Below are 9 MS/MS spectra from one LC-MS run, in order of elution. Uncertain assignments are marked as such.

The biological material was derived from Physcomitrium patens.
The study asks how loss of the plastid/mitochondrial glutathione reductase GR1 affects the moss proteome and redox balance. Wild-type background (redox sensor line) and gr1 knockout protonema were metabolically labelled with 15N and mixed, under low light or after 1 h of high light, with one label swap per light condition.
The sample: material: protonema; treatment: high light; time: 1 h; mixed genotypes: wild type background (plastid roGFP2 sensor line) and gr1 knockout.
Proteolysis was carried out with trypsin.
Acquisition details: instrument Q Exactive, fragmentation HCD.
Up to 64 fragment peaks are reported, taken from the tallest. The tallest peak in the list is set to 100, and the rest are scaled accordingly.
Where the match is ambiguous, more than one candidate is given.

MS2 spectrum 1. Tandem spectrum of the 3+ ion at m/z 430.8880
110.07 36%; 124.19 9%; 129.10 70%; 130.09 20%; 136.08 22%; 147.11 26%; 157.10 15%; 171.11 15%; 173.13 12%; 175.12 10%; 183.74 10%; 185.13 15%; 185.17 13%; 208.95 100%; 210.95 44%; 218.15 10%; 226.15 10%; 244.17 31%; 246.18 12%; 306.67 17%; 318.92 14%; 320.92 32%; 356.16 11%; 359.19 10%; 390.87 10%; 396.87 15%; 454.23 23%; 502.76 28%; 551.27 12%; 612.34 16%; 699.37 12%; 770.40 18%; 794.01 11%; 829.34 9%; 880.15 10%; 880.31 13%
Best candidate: TPSPHASPSPSPK isolated at M+1 (almost certain)
Ions assigned: y1 = 147.11, y2 = 244.17, y6 = 612.34, y6^2+ = 306.67, y7 = 699.37, y8 = 770.40, y9^2+ = 454.23, y10^2+ = 502.76, y12^3+ = 396.87, y1-H2O = 129.10, y1-NH3 = 130.09, y2-H2O = 226.15, y3-H2O^2+ = 157.10, a2 = 171.11, imm. H = 110.07

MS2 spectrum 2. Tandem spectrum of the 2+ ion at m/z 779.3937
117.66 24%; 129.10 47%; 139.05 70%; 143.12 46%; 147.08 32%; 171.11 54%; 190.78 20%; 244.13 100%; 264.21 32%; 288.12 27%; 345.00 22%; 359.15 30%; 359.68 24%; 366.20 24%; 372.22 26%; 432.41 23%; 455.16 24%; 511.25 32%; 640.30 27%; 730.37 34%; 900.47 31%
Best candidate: AVEGTAEAVTDAAKPQ (highly likely)
Ions assigned: y1 = 147.08, y2 = 244.13, y3 = 372.22, y7 = 730.37, y9 = 900.47, b2 = 171.11, b6-H2O = 511.25, b7-H2O = 640.30, a2 = 143.12, int EGT = 288.12

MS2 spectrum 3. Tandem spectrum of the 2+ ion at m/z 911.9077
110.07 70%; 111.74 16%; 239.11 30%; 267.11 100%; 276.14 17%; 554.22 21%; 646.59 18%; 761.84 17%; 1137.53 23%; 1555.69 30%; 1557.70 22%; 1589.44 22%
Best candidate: HETADMNSFSWGVANR isolated at M+1 (about even)
Ions assigned: y10 = 1137.53, y14 = 1555.69, b2 = 267.11, b5 = 554.22, a2 = 239.11, imm. H = 110.07

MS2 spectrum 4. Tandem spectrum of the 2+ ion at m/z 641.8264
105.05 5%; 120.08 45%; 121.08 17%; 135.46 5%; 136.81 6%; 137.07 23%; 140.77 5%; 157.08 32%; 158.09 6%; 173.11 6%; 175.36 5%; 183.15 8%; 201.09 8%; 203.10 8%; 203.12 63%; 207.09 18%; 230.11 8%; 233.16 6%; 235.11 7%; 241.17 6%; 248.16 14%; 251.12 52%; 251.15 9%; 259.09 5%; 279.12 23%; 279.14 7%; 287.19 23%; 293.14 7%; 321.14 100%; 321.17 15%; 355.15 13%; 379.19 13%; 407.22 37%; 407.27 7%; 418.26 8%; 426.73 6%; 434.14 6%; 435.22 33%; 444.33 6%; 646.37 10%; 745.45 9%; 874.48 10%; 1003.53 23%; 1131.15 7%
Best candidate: FMEEVVEAVTK isolated at M+1 (almost certain)
Ions assigned: y2 = 248.16, y4 = 418.26, y6 = 646.37, y7 = 745.45, y8 = 874.48, y9 = 1003.53, b2 = 279.12, a2 = 251.12, imm. F = 120.08

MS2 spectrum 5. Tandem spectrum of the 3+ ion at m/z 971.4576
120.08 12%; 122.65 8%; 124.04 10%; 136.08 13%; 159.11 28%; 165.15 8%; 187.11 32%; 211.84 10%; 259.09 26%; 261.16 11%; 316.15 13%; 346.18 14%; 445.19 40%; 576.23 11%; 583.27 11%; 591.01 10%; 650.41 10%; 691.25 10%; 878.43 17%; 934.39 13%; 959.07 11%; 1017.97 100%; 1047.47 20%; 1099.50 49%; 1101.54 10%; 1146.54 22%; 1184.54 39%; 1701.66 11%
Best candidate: SVEEVGLYPGTEEEFVVIKDDDDNGR isolated at M+1 (highly likely)
Ions assigned: y3 = 346.18, y5 = 576.23, y6 = 691.25, y8 = 934.39, y9 = 1047.47, y10 = 1146.54, y18^2+ = 1017.97, y19^2+ = 1099.50, y21^2+ = 1184.54, b2 = 187.11, b3 = 316.15, b4 = 445.19, b6-H2O = 583.27, a2 = 159.11, int EE = 259.09, imm. F = 120.08, imm. Y = 136.08

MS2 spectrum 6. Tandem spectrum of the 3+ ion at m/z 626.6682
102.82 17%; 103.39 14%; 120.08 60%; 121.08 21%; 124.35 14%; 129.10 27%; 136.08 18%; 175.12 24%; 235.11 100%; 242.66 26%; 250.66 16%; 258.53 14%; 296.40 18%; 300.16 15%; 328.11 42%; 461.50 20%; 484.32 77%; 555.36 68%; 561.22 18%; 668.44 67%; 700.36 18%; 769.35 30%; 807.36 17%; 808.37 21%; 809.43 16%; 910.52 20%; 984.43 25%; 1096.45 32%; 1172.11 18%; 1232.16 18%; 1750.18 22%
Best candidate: GGFKDTYPDDLLAPVLR isolated at M+1 (highly likely)
Ions assigned: y1 = 175.12, y4 = 484.32, y4^2+ = 242.66, y5 = 555.36, y6 = 668.44, b7 = 769.35, b10 = 1096.45, int PDD = 328.11, imm. F = 120.08, imm. Y = 136.08

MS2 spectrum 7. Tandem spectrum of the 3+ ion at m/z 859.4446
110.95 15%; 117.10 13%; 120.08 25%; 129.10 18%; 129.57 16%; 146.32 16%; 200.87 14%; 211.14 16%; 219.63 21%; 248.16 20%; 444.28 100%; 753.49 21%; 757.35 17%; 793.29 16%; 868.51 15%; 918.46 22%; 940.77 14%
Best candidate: ISEFQLEALTDSSSAQDPLVPVTK isolated at M+1 (about even)
Ions assigned: y2 = 248.16, y4 = 444.28, y7 = 753.49, y8 = 868.51, b8 = 918.46, y1-H2O = 129.10, int PL = 211.14, imm. F = 120.08

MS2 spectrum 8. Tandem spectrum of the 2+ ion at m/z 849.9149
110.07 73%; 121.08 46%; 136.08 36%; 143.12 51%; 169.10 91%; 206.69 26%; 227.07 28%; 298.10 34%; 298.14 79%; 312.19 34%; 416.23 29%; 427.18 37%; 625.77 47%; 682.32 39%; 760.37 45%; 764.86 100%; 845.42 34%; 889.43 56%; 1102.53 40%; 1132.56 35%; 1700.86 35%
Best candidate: GIPAEENVEALC[+57.0215]HLF (highly likely)
Ions assigned: y3 = 416.23, y6 = 760.37, y7 = 889.43, y9 = 1102.53, y13^2+ = 764.86, a2 = 143.12, int PAE = 298.14, int PAEE = 427.18, imm. H = 110.07

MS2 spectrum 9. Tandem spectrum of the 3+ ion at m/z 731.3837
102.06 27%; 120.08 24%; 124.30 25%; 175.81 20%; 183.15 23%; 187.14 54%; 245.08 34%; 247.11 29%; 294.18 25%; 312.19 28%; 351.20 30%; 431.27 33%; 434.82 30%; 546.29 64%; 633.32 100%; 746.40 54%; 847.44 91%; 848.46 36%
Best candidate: LTYTLDEIEGPLTISN[+0.9840]GNLK (highly likely)
Ions assigned: y4 = 431.27, y5 = 546.29, y6 = 633.32, y7 = 746.40, y8 = 847.44, y16-H2O^2+ = 848.46, a2 = 187.14, int DE = 245.08, int PLT-H2O = 294.18, int PLT = 312.19, imm. E = 102.06